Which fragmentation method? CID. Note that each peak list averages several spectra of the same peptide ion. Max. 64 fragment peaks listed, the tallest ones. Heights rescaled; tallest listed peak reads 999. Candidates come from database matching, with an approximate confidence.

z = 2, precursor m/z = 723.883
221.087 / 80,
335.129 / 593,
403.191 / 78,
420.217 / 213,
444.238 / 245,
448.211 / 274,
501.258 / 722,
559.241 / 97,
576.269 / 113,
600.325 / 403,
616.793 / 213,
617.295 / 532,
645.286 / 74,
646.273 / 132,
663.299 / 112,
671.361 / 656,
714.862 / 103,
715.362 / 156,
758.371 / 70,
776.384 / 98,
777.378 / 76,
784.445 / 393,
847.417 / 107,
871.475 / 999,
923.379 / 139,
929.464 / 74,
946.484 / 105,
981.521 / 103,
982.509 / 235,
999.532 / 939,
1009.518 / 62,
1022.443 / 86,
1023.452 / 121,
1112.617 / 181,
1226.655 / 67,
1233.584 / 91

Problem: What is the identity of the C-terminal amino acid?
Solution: K (lysine).

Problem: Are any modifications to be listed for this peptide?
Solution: The answer is no.

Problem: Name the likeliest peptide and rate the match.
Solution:
1. GYNIQSLAVGPAEK	99%

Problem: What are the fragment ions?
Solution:
b2 221.087
b3 335.129
a4 420.217
y4 444.238
b4 448.211
y5 501.258
b5-NH3 559.241
b5 576.269
y6 600.325
b6-H2O 645.286
b6-NH3 646.273
b6 663.299
y7 671.361
p-H2O++ 714.862
p-NH3++ 715.362
b7-H2O 758.371
b7 776.384
b7 iso1 777.378
y8 784.445
b8 847.417
y9 871.475
b9-NH3 929.464
b9 946.484
y10-H2O 981.521
y10-NH3 982.509
y10 999.532
y11 1112.617
y12 1226.655